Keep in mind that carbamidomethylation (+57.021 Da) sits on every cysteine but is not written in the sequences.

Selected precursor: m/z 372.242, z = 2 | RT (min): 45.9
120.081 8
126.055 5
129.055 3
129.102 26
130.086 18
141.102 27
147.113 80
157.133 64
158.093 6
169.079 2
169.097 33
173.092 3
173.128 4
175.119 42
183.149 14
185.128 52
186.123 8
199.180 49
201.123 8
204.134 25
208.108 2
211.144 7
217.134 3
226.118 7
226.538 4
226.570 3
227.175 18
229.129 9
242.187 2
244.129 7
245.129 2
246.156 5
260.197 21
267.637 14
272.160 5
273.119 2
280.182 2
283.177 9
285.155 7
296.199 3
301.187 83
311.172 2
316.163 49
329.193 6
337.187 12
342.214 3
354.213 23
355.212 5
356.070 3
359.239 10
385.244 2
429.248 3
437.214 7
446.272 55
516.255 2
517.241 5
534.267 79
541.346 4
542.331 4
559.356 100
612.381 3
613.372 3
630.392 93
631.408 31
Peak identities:
- 175.119: y1 +R
- 246.156: y2 +A
- 359.239: y3 +L
- 446.272: y4 +S
- 559.356: y5 +L
- 280.182: y5++
- 630.392: y6 +A
- 185.128: b2 +IA
- 385.244: b4 +LS
- 158.093: y1-NH3
- 229.129: y2-NH3
- 342.214: y3-NH3
- 429.248: y4-NH3
- 541.346: y5-H2O
- 542.331: y5-NH3
- 612.381: y6-H2O
- 613.372: y6-NH3
- 157.133: a2
- 272.160: ALS internal
Best match: IALSLAR - 0.99
Mods: none
Calculated monoisotopic mass: 742.4701 Da
From protein: Lon protease (lon, H9UA14)
Location: 665-671
Residues whose order the peaks leave open: none

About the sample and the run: Species: Fervidobacterium pennivorans DSM 9078. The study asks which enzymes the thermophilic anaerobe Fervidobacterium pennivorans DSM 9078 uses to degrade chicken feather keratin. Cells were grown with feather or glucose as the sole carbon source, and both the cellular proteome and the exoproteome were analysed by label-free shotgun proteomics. Recorded for this sample: strain: DSM 9078; genome: CP003260. Digestion of the proteins employed trypsin. Spectra from Orbitrap Exploris 480.